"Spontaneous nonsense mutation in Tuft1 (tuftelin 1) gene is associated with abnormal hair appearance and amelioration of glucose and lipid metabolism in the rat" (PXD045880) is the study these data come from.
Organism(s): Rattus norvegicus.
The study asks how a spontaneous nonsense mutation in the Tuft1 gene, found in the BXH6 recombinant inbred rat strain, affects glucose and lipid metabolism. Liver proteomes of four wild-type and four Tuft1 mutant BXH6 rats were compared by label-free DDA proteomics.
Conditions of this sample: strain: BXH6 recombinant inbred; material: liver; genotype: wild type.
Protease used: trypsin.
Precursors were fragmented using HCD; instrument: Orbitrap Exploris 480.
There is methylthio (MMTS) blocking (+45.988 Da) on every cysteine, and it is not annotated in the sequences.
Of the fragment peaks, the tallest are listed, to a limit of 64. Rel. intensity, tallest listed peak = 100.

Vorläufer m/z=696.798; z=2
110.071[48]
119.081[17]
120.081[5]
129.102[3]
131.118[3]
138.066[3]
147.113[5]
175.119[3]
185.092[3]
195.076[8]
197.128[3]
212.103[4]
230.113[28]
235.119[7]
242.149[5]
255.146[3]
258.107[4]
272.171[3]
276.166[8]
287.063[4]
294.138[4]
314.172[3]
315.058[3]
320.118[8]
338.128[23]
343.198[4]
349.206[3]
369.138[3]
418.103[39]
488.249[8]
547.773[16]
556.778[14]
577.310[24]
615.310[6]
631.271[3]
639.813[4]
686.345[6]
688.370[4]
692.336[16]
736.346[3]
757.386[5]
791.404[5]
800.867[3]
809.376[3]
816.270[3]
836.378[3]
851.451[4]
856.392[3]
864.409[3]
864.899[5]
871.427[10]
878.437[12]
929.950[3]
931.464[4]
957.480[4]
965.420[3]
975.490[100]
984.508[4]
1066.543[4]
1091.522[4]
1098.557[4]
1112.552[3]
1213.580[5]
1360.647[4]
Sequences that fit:
- MCHPSVDGFTPR, very strong, 99%
Modified residues: only the fixed ones | Calculated monoisotopic mass: 1391.5784 Da | Intensity explained: 57% | Bonds covered: 9 of 11 | From protein: Carbamoyl-phosphate synthase [ammonia], mitochondrial (Cps1, P07756) | Species: Rattus norvegicus | Order not shown by the fragments: G8-T10
Marked peaks: {"110.071": "Imm-H", "120.081": "Imm-F", "175.119": "y1", "185.092": "int. PS", "235.119": "int. HP", "255.146": "y2-NH3", "272.171": "y2", "287.063": "int. CH", "418.103": "b3", "488.249": "y9 2+", "547.773": "y10-H2O 2+", "556.778": "y10 2+", "577.310": "y5", "631.271": "y11 2+", "692.336": "y6", "791.404": "y7", "878.437": "y8", "957.480": "y9-H2O", "975.490": "y9", "1112.552": "y10"}